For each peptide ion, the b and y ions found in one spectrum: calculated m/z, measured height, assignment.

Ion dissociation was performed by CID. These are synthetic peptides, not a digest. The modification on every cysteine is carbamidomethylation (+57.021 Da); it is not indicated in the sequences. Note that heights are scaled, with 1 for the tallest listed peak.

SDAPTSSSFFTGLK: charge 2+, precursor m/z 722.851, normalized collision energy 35
203.066 0.01 <b2+>;
260.197 0.01 <y2+>;
274.103 0.03 <b3+>;
317.218 0.02 <y3+>;
371.156 0.01 <b4+>;
400.221 0.01 <y7++>;
418.266 0.04 <y4+>;
472.204 0.01 <b5+>;
487.253 0.01 <y9++>;
559.236 0.03 <b6+>;
565.334 0.05 <y5+>;
586.303 1.00 <y11++>;
621.822 0.36 <y12++>;
646.268 0.02 <b7+>;
679.335 0.01 <y13++>;
712.403 0.05 <y6+>;
733.300 0.01 <b8+>;
799.435 0.09 <y7+>;
880.368 0.02 <b9+>;
886.467 0.11 <y8+>;
973.499 0.09 <y9+>;
1027.437 0.01 <b10+>;
1074.547 0.06 <y10+>;
1128.484 0.02 <b11+>;
1171.599 0.14 <y11+>;
1185.506 0.01 <b12+>;
1242.636 0.01 <y12+>;
1298.590 0.03 <b13+>;
1357.663 0.01 <y13+>

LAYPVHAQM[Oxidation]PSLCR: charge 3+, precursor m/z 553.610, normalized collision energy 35
168.078 0.01 <y2++>;
175.119 0.01 <y1+>;
185.128 0.05 <b2+>;
268.136 0.01 <y4++>;
316.663 0.02 <y5++>;
335.150 0.01 <y2+>;
341.190 0.01 <b6++>;
348.192 0.04 <b3+>;
376.708 0.01 <b7++>;
390.181 0.01 <y6++>;
440.737 0.01 <b8++>;
445.245 0.01 <b4+>;
448.234 0.01 <y3+>;
454.210 0.01 <y7++>;
489.728 0.01 <y8++>;
514.255 0.04 <b9++>;
535.266 0.01 <y4+>;
544.313 0.02 <b5+>;
558.258 0.01 <y9++>;
562.781 0.01 <b10++>;
606.298 0.01 <b11++>;
607.792 0.01 <y10++>;
632.318 0.07 <y5+>;
656.318 0.53 <y11++>;
662.840 0.01 <b12++>;
681.372 0.01 <b6+>;
737.850 1.00 <y12++>;
742.855 0.01 <b13++>;
752.409 0.01 <b7+>;
773.369 0.14 <y13++>;
779.354 0.01 <y6+>;
880.468 0.01 <b8+>;
907.412 0.01 <y7+>;
978.450 0.01 <y8+>;
1027.503 0.01 <b9+>;
1115.508 0.01 <y9+>;
1214.577 0.01 <y10+>;
1311.630 0.01 <y11+>

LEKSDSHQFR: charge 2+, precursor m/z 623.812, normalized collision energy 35
175.119 0.01 <y1+>;
243.134 0.03 <b2+>;
322.187 0.04 <y2+>;
337.672 0.01 <y5++>;
371.229 0.04 <b3+>;
395.186 0.01 <y6++>;
399.193 0.01 <b7++>;
438.702 0.07 <y7++>;
450.246 0.08 <y3+>;
458.261 0.06 <b4+>;
463.222 0.01 <b8++>;
502.749 1.00 <y8++>;
573.288 0.19 <b5+>;
587.305 0.17 <y4+>;
660.320 0.01 <b6+>;
674.337 0.31 <y5+>;
789.364 0.15 <y6+>;
797.379 0.08 <b7+>;
876.396 0.61 <y7+>;
925.437 0.04 <b8+>;
1004.491 0.13 <y8+>;
1072.506 0.08 <b9+>

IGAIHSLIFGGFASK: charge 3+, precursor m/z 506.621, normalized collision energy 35
147.113 0.01 <y1+>;
153.095 0.01 <y3++>;
171.113 0.03 <b2+>;
226.629 0.01 <y4++>;
234.145 0.03 <y2+>;
242.150 0.01 <b3+>;
246.650 0.01 <b5++>;
255.140 0.01 <y5++>;
283.650 0.02 <y6++>;
290.166 0.01 <b6++>;
305.182 0.04 <y3+>;
346.708 0.10 <b7++>;
355.234 0.01 <b4+>;
357.184 0.90 <y7++>;
403.250 0.31 <b8++>;
452.250 0.04 <y4+>;
470.269 0.01 <y9++>;
492.293 0.05 <b5+>;
509.272 0.05 <y5+>;
513.785 0.01 <y10++>;
533.806 0.02 <b11++>;
566.293 0.84 <y6+>;
579.325 0.06 <b6+>;
607.340 0.02 <b12++>;
638.856 0.04 <y12++>;
674.375 0.28 <y13++>;
686.375 0.02 <b14++>;
692.409 0.52 <b7+>;
702.885 0.63 <y14++>;
713.362 1.00 <y7+>;
805.493 0.48 <b8+>;
826.446 0.13 <y8+>;
939.530 0.01 <y9+>;
952.561 0.02 <b9+>;
1009.583 0.01 <b10+>;
1026.562 0.01 <y10+>;
1066.604 0.01 <b11+>;
1163.621 0.01 <y11+>;
1213.673 0.01 <b12+>;
1276.705 0.01 <y12+>

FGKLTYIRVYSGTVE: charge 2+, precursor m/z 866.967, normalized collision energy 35
247.129 0.01 <y2+>;
333.192 0.04 <b3+>;
348.177 0.01 <y3+>;
405.198 0.02 <y4+>;
412.239 0.01 <b7++>;
446.276 0.13 <b4+>;
490.290 0.03 <b8++>;
492.230 0.05 <y5+>;
512.277 0.01 <y9++>;
539.824 0.01 <b9++>;
547.324 0.07 <b5+>;
621.356 0.03 <b10++>;
644.333 0.01 <y11++>;
655.293 0.06 <y6+>;
664.872 0.05 <b11++>;
693.382 0.06 <b12++>;
700.875 0.02 <y12++>;
710.387 0.12 <b6+>;
743.906 0.43 <b13++>;
754.362 0.05 <y7+>;
764.922 0.09 <y13++>;
793.433 1.00 <y14++>;
793.440 1.00 <b14++>;
823.471 0.15 <b7+>;
910.463 0.27 <y8+>;
979.572 0.12 <b8+>;
1023.547 0.27 <y9+>;
1078.641 0.16 <b9+>;
1186.610 0.23 <y10+>;
1241.704 0.30 <b10+>;
1287.658 0.36 <y11+>;
1328.736 0.07 <b11+>;
1385.758 0.04 <b12+>;
1400.742 0.17 <y12+>;
1486.805 0.05 <b13+>;
1528.837 0.01 <y13+>;
1585.858 0.01 <y14+>;
1585.874 0.01 <b14+>